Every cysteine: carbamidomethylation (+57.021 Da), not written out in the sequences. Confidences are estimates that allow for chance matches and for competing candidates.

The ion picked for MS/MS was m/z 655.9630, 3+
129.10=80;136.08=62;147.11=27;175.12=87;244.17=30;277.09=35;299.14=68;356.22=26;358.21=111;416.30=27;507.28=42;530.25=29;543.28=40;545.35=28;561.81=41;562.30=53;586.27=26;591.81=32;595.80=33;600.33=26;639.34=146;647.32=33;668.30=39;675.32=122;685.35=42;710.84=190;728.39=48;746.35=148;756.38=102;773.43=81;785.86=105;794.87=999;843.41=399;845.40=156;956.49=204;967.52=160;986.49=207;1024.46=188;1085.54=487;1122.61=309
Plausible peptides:
1) M(ox)ETPAACTAEDAEEIRR - fairly confident
Modifications: oxidation on M1; Monoisotopic mass: 1964.8568 Da; Mass error: +5.3 ppm; Share of listed intensity explained: 38%; Protein: Glucosidase 2 subunit beta (PPAR00522_LOCUS2848, A0A7S0UTQ5); Position in protein: 423-439; Observed mass: 1964.867 Da
Ion assignments:
- 794.87: y14 2+
- 710.84: y12 2+
- 845.40: y15 2+
- 746.35: y13 2+
- 675.32: y11 2+
- 785.86: y14-H2O 2+
- 175.12: y1
- 773.43: y6
- 277.09: b2

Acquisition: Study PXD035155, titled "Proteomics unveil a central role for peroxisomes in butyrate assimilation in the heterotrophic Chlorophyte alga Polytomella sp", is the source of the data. This one is from Polytomella sp. SAG 198.80. Conditions of this sample: strain: SAG 198.80; material: cells; medium: HAP medium with acetate (1 gC/L); time: exponential growth phase. Enzyme: trypsin. The measurements were made on Q Exactive HF.